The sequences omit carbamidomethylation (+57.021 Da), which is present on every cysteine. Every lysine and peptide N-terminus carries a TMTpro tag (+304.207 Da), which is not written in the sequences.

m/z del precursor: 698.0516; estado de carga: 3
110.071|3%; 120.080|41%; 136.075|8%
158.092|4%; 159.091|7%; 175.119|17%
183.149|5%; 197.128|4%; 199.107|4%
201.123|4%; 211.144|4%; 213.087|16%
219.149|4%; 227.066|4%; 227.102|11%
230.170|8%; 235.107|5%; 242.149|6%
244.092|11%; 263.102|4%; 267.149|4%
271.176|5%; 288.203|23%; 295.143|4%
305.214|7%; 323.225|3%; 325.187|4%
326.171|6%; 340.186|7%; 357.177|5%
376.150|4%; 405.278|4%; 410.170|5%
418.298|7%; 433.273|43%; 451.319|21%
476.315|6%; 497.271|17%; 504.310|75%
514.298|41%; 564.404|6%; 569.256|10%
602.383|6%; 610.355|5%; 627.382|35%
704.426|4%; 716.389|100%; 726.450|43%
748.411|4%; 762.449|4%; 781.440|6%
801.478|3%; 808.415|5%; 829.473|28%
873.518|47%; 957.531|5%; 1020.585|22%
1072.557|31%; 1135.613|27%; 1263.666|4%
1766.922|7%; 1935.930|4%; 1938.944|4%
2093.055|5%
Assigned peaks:
175.119: y1
288.203: y2
514.298: y4
627.382: y5
726.450: y6
873.518: y7
1020.585: y8
1135.613: y9
1263.666: y10
433.273: b1
504.310: b2
716.389: b4
829.473: b5
957.531: b6
1072.557: b7
158.092: y1-NH3
271.176: y2-NH3
497.271: y4-NH3
610.355: y5-NH3
405.278: a1
476.315: a2
801.478: a5
183.149: internal LP-CO
199.107: internal PE-CO
211.144: internal LP
213.087: internal PD
227.102: internal PE
235.107: internal DF-CO
242.149: internal LQ
244.092: internal QD
263.102: internal DF
267.149: internal FF-CO
295.143: internal FF
326.171: internal PDL
340.186: internal LPE
357.177: internal DLQ
410.170: internal DFF
569.256: internal PDLQD
120.080: F immonium
305.214: intact tag
Top hit: QAPDLQDFFVLPELR (confidence 0.99)
Error: +0.2 ppm
Backbone bonds with an ion: 12 of 14
Protein: Sorting nexin-21 (Snx21, Q3UR97)
Precursor neutral mass: 2091.133 Da

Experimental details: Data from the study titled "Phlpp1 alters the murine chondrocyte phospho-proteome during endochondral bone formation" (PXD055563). Organism of origin: Mus musculus. Recorded for this sample: material: chondrocytes; extract: total protein (unenriched); fraction: 08. Protein cleavage by trypsin. The instrument used was Orbitrap Fusion Lumos.